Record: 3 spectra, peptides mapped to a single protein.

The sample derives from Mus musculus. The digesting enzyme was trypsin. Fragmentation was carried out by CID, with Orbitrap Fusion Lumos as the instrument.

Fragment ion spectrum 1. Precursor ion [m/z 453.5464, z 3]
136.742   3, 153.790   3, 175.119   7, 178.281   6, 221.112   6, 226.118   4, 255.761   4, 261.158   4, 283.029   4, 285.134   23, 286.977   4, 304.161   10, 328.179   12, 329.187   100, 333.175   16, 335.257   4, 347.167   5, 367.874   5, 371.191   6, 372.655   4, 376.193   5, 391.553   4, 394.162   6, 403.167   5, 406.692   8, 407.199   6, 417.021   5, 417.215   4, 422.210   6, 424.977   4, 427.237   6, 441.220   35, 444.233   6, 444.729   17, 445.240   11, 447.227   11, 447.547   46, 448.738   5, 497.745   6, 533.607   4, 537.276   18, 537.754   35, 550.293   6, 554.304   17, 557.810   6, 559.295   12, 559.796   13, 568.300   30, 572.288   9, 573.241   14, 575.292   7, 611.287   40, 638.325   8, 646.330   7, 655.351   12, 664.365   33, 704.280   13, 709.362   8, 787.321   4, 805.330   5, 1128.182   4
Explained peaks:
y1+	175.119
y2+	304.161
y3+	441.220
y3++	221.112
y4+	554.304
y5+	655.351
y5++	328.179
y7++	422.210
y10++	537.754
y11++	611.287
b2+	285.134
b6+	573.241
b7+	704.280
b8+	805.330
b8++	403.167
y4-NH3+	537.276
y5-NH3+	638.325
b8-H2O+	787.321
b8-H2O++	394.162
precursor-H2O+++	447.547
Peptide: HFGSSGMTLHER
ID confidence: 99%

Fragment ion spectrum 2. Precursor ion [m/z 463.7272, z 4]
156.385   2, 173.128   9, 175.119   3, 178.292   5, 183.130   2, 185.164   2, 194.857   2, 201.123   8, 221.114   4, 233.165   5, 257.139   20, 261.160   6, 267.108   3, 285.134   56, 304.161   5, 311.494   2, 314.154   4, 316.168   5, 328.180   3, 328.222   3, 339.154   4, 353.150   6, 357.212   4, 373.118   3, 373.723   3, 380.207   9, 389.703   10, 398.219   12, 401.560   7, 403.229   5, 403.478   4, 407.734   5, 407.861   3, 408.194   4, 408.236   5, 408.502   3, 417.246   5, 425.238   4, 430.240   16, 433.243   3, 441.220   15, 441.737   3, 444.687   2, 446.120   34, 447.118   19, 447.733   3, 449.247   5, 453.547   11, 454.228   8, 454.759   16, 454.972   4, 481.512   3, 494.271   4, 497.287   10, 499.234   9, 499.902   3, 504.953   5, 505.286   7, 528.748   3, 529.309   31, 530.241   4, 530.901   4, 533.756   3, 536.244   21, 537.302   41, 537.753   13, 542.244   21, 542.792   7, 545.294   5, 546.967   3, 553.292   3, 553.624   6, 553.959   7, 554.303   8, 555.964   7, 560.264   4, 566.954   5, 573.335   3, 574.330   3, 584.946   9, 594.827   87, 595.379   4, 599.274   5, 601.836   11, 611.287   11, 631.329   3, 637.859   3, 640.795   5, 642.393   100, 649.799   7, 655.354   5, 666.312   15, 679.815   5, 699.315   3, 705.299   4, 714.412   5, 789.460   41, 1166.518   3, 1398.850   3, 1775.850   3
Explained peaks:
y1+	175.119
y2+	304.161
y3+	441.220
y3++	221.114
y4+	554.303
y5+	655.354
y5++	328.180
y10++	537.753
y11++	611.287
y11+++	407.861
y12++	679.815
y12+++	453.547
y13+++	499.234
y14+++	542.244
y15+++	584.946
b3+	357.212
b4+	494.271
b5+	631.329
b5++	316.168
b6++	389.703
b10++	533.756
b11++	599.274
b12++	649.799
y10-H2O++	528.748
b12-H2O++	640.795
y11+++ isotope	408.194
Peptide: VKEHHFGSSGMTLHER
ID confidence: 99%

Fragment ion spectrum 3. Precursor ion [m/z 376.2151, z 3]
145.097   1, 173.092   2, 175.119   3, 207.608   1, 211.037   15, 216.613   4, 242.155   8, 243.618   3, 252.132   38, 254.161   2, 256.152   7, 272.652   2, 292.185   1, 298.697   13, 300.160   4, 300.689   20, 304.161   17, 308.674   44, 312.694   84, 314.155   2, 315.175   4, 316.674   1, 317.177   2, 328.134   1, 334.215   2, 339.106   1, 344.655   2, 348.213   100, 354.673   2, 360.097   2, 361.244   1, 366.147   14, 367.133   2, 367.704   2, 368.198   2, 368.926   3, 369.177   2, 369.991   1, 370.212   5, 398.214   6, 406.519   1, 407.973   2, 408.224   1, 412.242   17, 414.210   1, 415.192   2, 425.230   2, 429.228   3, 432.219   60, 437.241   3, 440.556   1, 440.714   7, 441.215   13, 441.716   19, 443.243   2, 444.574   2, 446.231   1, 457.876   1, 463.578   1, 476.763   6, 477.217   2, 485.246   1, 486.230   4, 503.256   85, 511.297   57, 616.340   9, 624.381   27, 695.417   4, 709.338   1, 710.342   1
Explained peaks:
y1+	175.119
y2+	304.161
y3+	432.219
y3++	216.613
y4+	503.256
y4++	252.132
y5+	616.340
y5++	308.674
y8++	437.241
b2+	254.161
b4+	398.214
b5+	511.297
b5++	256.152
b6+	624.381
b6++	312.694
b7+	695.417
b7++	348.213
b8++	412.242
b9++	476.763
y3-H2O+	414.210
y3-NH3+	415.192
y3-H2O++	207.608
y4-H2O+	485.246
y4-NH3+	486.230
y4-NH3++	243.618
y5-NH3++	300.160
precursor-H2O+++	370.212
Peptide: RPSGLLAQER
ID confidence: 99%

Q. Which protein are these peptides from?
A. Thyroid hormone receptor-associated protein 3 (Thrap3, Q569Z6).

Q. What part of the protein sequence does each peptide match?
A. RPSGLLAQER (579-588), VKEHHFGSSGMTLHER (635-650), HFGSSGMTLHER (639-650).

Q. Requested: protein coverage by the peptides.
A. Together they cover 26 out of 951 residues (3%).